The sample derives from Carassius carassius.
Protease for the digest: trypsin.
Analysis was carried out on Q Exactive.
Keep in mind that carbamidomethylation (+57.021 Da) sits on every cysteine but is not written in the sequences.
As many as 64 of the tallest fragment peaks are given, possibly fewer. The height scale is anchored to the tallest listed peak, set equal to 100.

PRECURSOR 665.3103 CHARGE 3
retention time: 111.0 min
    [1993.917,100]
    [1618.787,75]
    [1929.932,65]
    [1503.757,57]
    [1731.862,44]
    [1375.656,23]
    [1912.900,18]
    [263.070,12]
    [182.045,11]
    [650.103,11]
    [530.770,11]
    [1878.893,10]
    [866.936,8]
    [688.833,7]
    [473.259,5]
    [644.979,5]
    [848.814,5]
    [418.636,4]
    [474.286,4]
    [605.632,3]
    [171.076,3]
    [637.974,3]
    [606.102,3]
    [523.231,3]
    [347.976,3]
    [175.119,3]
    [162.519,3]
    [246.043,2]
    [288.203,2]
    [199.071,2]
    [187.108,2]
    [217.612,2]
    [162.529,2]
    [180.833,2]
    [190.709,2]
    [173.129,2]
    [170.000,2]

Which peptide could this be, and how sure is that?
  DM(ox)IDKWEDRWEWLR, 0.99

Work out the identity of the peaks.
175.119 y1, 288.203 y2, 474.286 y3, 473.259 y6^2+, 530.770 y7^2+, 1375.656 y9, 1503.757 y10, 1618.787 y11, 1731.862 y12, 1878.893 y13, 263.070 b2, 199.071 b2-CH4SO, 1993.917 precursor

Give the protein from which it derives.
Spectrin beta chain (LOC113110710, A0A6P6QAS1, Carassius auratus), residues 2000 to 2013; it is shared, with other genes numbering 1.

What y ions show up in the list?
y1, y2, y3, y6, y7, y9, y10, y11, y12 and y13.

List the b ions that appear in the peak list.
b2.